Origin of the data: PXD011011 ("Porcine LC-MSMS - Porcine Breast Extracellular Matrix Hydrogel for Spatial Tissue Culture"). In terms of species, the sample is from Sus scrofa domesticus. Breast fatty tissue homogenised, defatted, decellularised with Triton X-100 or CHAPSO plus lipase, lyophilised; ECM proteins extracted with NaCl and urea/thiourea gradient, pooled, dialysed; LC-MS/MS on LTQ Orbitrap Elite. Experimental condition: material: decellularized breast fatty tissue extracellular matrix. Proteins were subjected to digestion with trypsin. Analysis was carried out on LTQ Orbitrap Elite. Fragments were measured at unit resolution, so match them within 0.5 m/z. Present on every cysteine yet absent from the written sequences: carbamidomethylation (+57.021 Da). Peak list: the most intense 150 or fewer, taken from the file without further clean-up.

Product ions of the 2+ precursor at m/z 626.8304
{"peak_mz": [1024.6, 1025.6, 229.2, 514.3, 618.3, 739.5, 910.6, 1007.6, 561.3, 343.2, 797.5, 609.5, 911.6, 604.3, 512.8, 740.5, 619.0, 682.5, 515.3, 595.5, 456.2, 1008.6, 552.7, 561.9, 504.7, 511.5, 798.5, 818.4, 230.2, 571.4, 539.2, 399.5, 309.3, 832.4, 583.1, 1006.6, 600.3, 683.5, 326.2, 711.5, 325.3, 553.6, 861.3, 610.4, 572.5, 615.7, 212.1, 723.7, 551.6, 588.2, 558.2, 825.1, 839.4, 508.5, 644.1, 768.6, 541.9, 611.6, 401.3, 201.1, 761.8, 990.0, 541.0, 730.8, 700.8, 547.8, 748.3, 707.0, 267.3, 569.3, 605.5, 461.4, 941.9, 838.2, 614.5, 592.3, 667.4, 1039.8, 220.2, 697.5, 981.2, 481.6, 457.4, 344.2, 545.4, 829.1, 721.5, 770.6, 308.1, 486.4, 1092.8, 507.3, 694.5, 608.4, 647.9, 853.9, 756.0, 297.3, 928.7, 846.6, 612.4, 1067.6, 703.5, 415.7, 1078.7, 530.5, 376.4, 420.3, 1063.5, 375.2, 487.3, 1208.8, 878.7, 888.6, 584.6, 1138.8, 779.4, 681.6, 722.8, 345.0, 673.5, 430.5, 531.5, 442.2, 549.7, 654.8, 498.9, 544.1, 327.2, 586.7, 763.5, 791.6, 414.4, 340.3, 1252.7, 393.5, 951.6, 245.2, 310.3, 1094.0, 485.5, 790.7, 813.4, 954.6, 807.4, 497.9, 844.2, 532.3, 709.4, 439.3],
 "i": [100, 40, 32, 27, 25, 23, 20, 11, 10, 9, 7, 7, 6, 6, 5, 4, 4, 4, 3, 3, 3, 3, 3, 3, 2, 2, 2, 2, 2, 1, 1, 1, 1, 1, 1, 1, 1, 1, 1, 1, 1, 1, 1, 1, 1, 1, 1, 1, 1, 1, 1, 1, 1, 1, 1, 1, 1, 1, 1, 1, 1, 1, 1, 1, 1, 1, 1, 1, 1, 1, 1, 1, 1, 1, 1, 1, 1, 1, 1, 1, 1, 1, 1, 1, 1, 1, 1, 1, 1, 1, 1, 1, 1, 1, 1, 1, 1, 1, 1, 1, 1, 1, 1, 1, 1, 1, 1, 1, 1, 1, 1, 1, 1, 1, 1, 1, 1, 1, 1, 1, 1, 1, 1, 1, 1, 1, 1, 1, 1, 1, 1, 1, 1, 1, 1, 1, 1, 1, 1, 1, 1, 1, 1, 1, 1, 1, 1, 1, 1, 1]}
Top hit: RDELPADLNPL (0.99)
Molecular formula: C54H89N15O19; Intensity explained: 72%; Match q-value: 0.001; Peptide ends: one end was not made by the enzyme
Annotated peaks: 229.2 is y2; 343.2 is y3; 456.2 is y4; 457.4 is y4 isotope; 512.8 is b9++; 514.3 is b4; 515.3 is b4 isotope; 561.3 is b10++; 682.5 is b6; 683.5 is b6 isotope; 739.5 is y7; 740.5 is y7 isotope; 797.5 is b7; 798.5 is b7 isotope; 910.6 is b8; 911.6 is b8 isotope; 1007.6 is b9-NH3; 1008.6 is b9-NH3 isotope; 1024.6 is b9; 1025.6 is b9 isotope